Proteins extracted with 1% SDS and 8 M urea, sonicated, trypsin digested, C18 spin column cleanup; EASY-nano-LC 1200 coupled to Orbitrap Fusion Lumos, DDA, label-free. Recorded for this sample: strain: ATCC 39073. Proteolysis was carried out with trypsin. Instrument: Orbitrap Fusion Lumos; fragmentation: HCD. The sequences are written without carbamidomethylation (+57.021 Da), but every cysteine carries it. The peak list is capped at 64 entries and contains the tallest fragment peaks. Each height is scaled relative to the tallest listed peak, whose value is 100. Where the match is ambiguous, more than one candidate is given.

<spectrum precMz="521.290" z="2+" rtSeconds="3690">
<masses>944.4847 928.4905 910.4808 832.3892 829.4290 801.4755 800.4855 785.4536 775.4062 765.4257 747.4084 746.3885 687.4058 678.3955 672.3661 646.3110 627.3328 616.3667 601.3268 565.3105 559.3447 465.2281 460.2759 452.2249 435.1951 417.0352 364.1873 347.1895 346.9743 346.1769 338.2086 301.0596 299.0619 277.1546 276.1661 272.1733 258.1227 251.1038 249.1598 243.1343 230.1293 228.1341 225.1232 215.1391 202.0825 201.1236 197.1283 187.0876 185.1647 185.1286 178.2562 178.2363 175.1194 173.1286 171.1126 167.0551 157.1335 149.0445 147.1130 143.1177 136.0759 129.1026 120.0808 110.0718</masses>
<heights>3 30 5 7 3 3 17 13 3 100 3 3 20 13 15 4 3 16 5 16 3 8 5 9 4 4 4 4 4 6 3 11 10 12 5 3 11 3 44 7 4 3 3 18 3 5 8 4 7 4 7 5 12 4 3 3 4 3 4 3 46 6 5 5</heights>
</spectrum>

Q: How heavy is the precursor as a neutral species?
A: With 1.00728 as the proton mass, (m/z − 1.00728) × 2 = 1040.565 Da.

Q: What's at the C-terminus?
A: Arginine, symbol R.

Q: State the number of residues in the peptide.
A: 8 residues.

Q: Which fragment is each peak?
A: y1 (175.1194) | y3 (452.2249) | y4 (565.3105) | y5 (678.3955) | y6 (765.4257) | y7 (928.4905) | b2 (277.1546) | b3 (364.1873) | y3-NH3 (435.1951) | y7-H2O (910.4808) | b3-H2O (346.1769) | a2 (249.1598) | internal SL-CO (173.1286) | internal SL (201.1236) | internal IN (228.1341) | internal YS (251.1038) | Imm-Y (136.0759)

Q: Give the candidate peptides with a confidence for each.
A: IYSLINYR, probability 0.99
Probably mixed in: EILAGVLAEK (2+, m/z 521.81): y1 (147.1130) | b2 (243.1343) | y4 (460.2759) | y5 (559.3447) | y6 (616.3667) | y7 (687.4058) | y8 (800.4855)